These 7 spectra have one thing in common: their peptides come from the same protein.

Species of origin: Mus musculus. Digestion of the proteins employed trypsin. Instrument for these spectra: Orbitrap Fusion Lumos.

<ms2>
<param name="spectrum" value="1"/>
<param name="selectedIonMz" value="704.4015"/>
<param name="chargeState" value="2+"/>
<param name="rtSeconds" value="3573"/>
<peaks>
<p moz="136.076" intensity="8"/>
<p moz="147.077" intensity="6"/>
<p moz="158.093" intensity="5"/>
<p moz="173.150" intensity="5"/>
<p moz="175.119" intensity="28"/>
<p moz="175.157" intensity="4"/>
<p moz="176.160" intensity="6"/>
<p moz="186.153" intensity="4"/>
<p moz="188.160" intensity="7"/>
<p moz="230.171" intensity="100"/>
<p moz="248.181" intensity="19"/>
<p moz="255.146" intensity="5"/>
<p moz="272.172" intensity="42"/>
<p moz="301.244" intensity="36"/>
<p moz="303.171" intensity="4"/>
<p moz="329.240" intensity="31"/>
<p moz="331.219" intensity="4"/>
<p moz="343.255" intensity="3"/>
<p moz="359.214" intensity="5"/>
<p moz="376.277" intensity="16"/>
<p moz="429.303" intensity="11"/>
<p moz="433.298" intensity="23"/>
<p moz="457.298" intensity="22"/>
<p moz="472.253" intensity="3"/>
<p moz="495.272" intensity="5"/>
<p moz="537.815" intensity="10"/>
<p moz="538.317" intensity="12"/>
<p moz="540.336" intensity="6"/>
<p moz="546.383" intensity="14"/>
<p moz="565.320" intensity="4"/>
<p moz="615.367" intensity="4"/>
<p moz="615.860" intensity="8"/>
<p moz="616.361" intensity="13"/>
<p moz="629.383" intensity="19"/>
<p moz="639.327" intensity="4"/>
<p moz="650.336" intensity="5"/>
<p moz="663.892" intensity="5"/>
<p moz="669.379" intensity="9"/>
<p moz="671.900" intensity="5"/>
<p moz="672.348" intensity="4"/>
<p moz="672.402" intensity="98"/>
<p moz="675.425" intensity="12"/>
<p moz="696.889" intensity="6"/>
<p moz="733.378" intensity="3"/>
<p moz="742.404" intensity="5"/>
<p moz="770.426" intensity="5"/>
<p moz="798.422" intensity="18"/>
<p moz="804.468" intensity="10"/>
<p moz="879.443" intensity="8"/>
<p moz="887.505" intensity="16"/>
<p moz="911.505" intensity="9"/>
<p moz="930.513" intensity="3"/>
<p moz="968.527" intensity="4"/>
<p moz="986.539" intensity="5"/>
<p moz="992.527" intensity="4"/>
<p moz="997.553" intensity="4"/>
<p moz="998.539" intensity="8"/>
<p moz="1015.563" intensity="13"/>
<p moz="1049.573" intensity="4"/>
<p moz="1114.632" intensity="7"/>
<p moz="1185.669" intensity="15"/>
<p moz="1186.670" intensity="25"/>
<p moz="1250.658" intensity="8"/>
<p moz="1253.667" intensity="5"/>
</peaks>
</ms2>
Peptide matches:
1. (tmt)-VQM(ox)EELGK(tmt), 99%
Fragment assignments: y1 (376.277) | y2 (433.298) | y3 (546.383) | y4 (675.425) | y5 (804.468) | b1 (329.240) | b2 (457.298) | b4 (733.378) | y6-CH4SO (887.505) | y7-CH4SO (1015.563) | b3-CH4SO (540.336) | b4-CH4SO (669.379) | b5-CH4SO (798.422) | b6-CH4SO (911.505) | b7-CH4SO (968.527) | a1 (301.244) | a2 (429.303) | precursor-CH4SO++ (672.402) | whole tag (230.171)
Apparently also in the isolation window: (tmt)-EYQTQLIQR (2+), giving y1 (175.119) | b3 (650.336) | b5 (879.443) | b6 (992.527) | y8 (1049.573)

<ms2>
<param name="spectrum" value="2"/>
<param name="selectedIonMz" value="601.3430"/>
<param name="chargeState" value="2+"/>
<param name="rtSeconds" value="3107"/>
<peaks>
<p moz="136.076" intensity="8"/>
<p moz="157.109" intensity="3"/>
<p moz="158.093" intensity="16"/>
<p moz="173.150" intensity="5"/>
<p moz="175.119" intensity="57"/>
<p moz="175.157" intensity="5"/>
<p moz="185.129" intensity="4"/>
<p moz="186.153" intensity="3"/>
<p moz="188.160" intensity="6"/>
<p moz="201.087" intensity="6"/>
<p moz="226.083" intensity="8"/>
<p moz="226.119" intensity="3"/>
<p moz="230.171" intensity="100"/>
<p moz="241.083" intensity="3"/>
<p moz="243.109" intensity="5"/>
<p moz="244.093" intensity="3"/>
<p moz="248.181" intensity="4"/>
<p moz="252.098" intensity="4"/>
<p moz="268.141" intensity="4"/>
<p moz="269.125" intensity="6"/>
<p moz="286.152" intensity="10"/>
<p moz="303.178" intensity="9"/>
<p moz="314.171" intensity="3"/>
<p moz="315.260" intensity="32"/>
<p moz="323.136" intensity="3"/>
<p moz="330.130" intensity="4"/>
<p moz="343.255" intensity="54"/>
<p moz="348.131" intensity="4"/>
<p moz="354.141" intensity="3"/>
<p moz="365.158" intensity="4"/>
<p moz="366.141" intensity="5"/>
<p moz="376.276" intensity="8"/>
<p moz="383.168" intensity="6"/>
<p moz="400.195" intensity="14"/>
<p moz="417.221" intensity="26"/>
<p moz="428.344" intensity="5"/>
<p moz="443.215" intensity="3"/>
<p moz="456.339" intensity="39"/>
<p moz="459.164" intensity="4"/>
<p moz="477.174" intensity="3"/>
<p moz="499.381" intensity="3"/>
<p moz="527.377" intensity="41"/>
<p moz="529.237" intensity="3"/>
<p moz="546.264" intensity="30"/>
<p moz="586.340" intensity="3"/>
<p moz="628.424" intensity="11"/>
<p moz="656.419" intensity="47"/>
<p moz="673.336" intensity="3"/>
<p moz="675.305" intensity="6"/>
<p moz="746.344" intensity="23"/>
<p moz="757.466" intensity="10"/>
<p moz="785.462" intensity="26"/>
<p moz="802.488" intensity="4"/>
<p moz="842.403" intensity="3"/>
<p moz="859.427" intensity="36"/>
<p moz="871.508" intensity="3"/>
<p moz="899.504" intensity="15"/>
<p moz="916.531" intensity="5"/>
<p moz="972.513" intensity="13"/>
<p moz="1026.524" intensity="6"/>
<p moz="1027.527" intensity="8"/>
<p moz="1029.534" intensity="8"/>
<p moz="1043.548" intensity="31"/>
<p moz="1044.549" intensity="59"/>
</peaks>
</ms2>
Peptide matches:
1. (tmt)-LLAEENQR, 99%
Fragment assignments: y1 (175.119) | y2 (303.178) | y3 (417.221) | y4 (546.264) | y5 (675.305) | y6 (746.344) | y7 (859.427) | b1 (343.255) | b2 (456.339) | b3 (527.377) | b4 (656.419) | b5 (785.462) | b6 (899.504) | y1-H2O (157.109) | y1-NH3 (158.093) | y2-NH3 (286.152) | y3-NH3 (400.195) | y4-NH3 (529.237) | y7-NH3 (842.403) | a1 (315.260) | a2 (428.344) | a3 (499.381) | a4 (628.424) | a5 (757.466) | a6 (871.508) | int. LA (185.129) | int. AE (201.087) | int. EN-H2O (226.083) | int. NQ (243.109) | int. EN (244.093) | int. LAE (314.171) | int. AEE (330.130) | int. LAEE (443.215) | whole tag (230.171)

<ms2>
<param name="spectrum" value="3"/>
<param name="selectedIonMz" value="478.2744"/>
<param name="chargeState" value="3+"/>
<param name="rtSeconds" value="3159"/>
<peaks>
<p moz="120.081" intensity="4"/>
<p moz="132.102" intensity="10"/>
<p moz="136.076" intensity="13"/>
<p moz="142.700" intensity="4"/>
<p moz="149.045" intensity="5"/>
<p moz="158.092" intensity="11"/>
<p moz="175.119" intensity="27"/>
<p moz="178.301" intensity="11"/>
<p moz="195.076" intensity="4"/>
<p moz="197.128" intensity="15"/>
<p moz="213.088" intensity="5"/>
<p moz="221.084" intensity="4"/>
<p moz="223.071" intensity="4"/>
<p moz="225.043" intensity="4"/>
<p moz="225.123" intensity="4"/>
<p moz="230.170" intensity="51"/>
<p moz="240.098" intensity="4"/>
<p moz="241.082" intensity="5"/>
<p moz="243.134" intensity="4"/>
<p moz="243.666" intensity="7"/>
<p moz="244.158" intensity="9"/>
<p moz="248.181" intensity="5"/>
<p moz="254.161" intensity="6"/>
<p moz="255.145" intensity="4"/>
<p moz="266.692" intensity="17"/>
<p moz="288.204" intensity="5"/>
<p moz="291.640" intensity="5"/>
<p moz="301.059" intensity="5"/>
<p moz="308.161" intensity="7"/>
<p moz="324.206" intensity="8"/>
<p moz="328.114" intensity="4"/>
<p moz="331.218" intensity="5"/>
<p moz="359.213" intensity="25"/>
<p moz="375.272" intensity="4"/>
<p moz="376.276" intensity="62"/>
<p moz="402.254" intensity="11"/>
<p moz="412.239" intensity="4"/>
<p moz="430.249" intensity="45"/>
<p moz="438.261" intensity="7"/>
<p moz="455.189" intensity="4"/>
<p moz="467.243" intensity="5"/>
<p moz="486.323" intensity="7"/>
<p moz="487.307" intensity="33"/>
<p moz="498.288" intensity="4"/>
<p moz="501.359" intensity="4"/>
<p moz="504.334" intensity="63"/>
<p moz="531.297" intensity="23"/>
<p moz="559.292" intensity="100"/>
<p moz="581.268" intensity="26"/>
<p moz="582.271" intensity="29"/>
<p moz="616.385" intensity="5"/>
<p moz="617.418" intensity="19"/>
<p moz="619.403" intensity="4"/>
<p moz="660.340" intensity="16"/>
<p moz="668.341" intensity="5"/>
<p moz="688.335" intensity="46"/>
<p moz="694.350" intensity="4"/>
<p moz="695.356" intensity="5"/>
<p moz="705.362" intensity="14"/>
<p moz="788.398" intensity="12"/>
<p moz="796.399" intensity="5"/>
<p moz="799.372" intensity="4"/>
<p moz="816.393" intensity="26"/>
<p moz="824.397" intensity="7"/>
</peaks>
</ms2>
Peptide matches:
1. (tmt)-EAEEQLQK(tmt), 99%
Fragment assignments: y1 (376.276) | y2 (504.334) | y3 (617.418) | b1 (359.213) | b2 (430.249) | b3 (559.292) | b4 (688.335) | b5 (816.393) | y2-H2O (486.323) | y2-NH3 (487.307) | y2-NH3++ (244.158) | b2-H2O (412.239) | b5-NH3 (799.372) | a1 (331.218) | a2 (402.254) | a3 (531.297) | a4 (660.340) | a5 (788.398) | whole tag (230.170)

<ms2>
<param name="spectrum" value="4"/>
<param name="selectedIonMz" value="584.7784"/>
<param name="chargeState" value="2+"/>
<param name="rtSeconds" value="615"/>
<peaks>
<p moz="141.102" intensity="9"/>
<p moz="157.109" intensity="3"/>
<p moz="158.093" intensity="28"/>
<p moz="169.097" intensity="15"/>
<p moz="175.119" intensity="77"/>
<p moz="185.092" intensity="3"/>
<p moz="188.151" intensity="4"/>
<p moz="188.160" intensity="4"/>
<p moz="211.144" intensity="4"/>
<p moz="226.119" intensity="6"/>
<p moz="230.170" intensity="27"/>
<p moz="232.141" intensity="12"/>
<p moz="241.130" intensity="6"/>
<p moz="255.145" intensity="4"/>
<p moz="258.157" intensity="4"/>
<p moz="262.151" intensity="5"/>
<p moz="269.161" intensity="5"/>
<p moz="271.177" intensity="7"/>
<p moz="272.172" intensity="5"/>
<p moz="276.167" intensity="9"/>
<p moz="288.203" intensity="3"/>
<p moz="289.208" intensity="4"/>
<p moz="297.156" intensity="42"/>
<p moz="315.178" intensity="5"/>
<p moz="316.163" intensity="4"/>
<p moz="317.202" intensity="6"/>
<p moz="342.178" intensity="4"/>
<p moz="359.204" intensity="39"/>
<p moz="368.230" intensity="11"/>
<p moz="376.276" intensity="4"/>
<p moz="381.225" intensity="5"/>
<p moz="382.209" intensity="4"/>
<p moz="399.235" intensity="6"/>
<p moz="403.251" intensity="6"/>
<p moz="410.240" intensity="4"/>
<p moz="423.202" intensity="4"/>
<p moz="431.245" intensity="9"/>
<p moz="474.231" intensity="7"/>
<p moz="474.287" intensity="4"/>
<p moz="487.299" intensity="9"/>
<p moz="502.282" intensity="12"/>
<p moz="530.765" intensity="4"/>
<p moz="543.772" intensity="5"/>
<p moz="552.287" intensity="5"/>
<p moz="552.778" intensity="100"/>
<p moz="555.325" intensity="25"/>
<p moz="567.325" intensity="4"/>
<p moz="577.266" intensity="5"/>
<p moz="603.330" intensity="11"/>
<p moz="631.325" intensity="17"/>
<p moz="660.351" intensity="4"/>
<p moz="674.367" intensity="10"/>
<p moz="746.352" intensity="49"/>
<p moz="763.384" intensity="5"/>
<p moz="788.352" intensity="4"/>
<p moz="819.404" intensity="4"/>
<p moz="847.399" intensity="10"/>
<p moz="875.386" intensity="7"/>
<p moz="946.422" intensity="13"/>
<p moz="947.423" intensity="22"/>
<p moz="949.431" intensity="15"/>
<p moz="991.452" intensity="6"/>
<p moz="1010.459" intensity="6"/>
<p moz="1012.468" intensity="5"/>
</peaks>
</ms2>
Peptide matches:
1. (tmt)-SNAEDTM(ox)R, 99%
Fragment assignments: y1 (175.119) | y3 (423.202) | b1 (317.202) | b2 (431.245) | b3 (502.282) | b4 (631.325) | b5 (746.352) | b6 (847.399) | y1-H2O (157.109) | y1-NH3 (158.093) | y2-CH4SO (258.157) | y3-CH4SO (359.204) | y4-CH4SO (474.231) | y7-CH4SO (788.352) | a1 (289.208) | a2 (403.251) | a3 (474.287) | a4 (603.330) | a6 (819.404) | precursor-CH4SO++ (552.778) | whole tag (230.170)

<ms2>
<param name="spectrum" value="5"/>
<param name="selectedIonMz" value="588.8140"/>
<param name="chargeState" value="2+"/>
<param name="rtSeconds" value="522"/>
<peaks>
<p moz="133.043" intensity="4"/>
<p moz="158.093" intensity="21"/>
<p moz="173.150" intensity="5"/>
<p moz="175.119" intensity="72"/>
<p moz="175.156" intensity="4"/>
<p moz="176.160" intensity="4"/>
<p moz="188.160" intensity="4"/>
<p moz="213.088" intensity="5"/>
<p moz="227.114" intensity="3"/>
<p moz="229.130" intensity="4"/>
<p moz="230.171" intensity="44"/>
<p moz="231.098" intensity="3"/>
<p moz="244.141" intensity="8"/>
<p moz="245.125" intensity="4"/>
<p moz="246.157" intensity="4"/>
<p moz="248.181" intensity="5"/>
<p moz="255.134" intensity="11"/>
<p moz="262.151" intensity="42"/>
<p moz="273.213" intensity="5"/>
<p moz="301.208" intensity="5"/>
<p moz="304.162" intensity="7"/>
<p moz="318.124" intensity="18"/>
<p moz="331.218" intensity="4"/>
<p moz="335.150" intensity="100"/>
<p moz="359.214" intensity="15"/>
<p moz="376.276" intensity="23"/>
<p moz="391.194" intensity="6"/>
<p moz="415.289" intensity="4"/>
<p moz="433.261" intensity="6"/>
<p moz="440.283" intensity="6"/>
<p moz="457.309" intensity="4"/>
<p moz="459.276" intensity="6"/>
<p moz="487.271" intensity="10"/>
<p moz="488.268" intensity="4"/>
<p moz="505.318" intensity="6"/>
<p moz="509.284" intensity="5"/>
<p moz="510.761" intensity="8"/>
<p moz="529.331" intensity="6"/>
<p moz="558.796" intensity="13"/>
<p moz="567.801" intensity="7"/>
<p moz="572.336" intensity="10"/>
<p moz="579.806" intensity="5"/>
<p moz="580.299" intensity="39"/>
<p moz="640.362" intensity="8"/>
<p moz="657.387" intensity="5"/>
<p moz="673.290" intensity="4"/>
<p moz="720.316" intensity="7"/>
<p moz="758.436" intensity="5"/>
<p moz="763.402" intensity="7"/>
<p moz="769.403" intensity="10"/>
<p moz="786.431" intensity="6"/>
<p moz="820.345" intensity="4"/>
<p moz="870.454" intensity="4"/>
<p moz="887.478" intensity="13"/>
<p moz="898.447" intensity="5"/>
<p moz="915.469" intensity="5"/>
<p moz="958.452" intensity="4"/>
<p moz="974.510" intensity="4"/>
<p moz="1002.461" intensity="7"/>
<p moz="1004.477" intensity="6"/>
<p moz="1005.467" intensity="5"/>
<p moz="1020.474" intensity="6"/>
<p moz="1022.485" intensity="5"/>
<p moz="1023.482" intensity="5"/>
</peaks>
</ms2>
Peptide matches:
1. (tmt)-ARAEEESR, 99%
Fragment assignments: y1 (175.119) | y2 (262.151) | y3 (391.194) | y6 (720.316) | b1 (301.208) | b2 (457.309) | b4 (657.387) | b5 (786.431) | b6 (915.469) | y1-NH3 (158.093) | y2-H2O (244.141) | y2-NH3 (245.125) | b2-NH3 (440.283) | b4-NH3 (640.362) | b5-NH3 (769.403) | b6-NH3 (898.447) | a1 (273.213) | a5 (758.436) | a6 (887.478) | precursor-H2O++ (579.806) | precursor-NH3++ (580.299) | whole tag (230.171)

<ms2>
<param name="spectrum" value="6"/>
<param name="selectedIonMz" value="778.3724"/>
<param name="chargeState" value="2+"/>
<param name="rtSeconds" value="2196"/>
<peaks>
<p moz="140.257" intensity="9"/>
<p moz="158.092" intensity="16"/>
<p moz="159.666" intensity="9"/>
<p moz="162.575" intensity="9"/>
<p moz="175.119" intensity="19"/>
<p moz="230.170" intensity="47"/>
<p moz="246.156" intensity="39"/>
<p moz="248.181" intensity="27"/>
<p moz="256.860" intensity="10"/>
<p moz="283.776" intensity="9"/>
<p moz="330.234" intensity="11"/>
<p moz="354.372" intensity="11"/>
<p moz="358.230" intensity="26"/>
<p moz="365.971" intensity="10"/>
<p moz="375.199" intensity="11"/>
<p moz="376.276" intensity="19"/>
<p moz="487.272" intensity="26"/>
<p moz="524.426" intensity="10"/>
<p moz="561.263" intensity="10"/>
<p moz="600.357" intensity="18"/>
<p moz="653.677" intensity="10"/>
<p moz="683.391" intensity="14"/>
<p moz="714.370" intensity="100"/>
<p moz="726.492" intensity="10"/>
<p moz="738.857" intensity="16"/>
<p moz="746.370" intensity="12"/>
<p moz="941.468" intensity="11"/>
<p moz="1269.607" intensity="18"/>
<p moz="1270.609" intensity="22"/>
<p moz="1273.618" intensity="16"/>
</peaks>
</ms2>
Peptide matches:
1. (tmt)-QELM(ox)ASM(ox)EEAR, 99%
Fragment assignments: y1 (175.119) | y2 (246.156) | y3 (375.199) | b1 (358.230) | b2 (487.272) | b3 (600.357) | y1-NH3 (158.092) | b4-CH4SO (683.391) | a1 (330.234) | precursor-CH4SO++ (746.370) | whole tag (230.170)

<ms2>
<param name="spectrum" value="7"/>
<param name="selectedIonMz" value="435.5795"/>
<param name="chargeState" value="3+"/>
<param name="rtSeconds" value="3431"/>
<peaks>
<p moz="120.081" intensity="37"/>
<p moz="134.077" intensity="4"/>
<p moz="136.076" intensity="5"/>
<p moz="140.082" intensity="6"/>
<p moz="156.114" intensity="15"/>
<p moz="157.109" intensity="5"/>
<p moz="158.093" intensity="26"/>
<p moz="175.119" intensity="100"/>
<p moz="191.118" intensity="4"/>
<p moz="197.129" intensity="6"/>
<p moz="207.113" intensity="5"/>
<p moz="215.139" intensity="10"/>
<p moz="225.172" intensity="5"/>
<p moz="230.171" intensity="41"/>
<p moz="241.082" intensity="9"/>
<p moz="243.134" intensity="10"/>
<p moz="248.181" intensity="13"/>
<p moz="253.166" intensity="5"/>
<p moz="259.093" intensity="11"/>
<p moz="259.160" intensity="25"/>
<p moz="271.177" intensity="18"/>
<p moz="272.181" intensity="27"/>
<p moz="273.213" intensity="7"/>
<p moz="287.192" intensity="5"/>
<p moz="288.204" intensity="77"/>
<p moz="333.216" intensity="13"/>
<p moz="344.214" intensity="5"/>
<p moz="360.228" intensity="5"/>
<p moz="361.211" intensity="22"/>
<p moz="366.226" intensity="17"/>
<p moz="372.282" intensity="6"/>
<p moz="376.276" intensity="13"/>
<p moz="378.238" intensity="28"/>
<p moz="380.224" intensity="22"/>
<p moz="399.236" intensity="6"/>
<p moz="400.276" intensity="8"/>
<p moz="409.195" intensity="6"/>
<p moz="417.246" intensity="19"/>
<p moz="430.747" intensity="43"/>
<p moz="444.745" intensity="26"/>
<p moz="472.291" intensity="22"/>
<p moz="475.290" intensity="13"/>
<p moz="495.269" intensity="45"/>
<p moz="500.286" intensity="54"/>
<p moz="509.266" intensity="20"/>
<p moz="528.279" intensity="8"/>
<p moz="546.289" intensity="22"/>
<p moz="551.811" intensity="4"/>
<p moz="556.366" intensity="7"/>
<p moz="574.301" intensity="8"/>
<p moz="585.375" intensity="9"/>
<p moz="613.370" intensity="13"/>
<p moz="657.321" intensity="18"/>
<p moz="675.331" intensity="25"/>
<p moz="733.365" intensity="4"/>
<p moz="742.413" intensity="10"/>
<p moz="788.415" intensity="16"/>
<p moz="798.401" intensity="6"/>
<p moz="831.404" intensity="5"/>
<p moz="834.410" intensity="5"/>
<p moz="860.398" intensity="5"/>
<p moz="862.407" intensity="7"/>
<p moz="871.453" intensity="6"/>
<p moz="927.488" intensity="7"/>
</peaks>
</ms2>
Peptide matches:
1. (tmt)-MRIEEEIR, 99%
Fragment assignments: y1 (175.119) | y2 (288.204) | y3 (417.246) | y4 (546.289) | y5 (675.331) | y6 (788.415) | b1 (361.211) | b2++ (259.160) | b4++ (380.224) | b5++ (444.745) | b6++ (509.266) | y1-H2O (157.109) | y1-NH3 (158.093) | y2-NH3 (271.177) | y3-H2O (399.236) | y4-H2O (528.279) | y5-H2O (657.321) | y7-NH3 (927.488) | b2-NH3 (500.286) | b3-NH3 (613.370) | b4-NH3 (742.413) | b5-NH3 (871.453) | a1 (333.216) | int. IE-CO (215.139) | int. EE-H2O (241.082) | int. IE (243.134) | int. EE (259.093) | whole tag (230.171)

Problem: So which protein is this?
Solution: Plectin (Plec, Q9QXS1).